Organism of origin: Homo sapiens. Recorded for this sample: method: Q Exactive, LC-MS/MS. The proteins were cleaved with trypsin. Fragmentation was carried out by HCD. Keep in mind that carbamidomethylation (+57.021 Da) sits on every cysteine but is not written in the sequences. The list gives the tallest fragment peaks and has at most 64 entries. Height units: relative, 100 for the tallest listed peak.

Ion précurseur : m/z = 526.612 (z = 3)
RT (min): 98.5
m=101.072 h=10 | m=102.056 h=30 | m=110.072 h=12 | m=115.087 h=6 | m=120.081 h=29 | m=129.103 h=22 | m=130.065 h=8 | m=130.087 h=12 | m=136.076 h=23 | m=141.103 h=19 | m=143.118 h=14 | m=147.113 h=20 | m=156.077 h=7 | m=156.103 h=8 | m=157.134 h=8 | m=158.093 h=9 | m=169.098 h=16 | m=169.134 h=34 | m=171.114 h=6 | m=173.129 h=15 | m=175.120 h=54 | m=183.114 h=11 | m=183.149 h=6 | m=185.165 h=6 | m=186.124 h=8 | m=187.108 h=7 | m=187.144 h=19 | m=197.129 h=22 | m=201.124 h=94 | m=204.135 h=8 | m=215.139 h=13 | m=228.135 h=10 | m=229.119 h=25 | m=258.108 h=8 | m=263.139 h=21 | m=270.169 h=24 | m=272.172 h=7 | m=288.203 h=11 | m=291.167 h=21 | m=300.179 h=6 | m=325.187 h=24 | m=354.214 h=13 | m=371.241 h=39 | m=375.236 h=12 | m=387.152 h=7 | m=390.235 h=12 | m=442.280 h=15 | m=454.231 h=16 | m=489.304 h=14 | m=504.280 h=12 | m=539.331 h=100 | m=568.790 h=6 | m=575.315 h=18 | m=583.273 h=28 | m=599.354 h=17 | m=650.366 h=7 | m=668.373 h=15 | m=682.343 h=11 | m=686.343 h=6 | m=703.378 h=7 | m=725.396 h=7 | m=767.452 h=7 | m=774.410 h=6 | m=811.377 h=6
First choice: DIPVQEEVEPAPVR
P(correct): 99%
Modified residues: none; Elemental formula: C69H112N18O24; Calculated monoisotopic mass: 1576.8097 Da; Intensity explained: 50%; Cleavages seen: 8 of 13; Source protein: Bile salt export pump (ABCB11, O95342); Location: 729-742; Species: Homo sapiens; Neutral mass: 1576.814 Da; Residues whose order the peaks leave open: D1-I2, P3-E6, P12-V13
Ion assignments: immonium Q 101.072, immonium E 102.056, y1-NH3 158.093, y1 175.120, y3²⁺ 186.124, a2 201.124, b2 229.119, y5²⁺ 270.169, internal PVQ 325.187, y3-NH3 354.214, y3 371.241, internal QEE 387.152, y4 442.280, internal PVQE 454.231, y5 539.331, y10-NH3²⁺ 568.790, internal PVQEE 583.273, y6-H2O 650.366, y6 668.373, b6 682.343, b7 811.377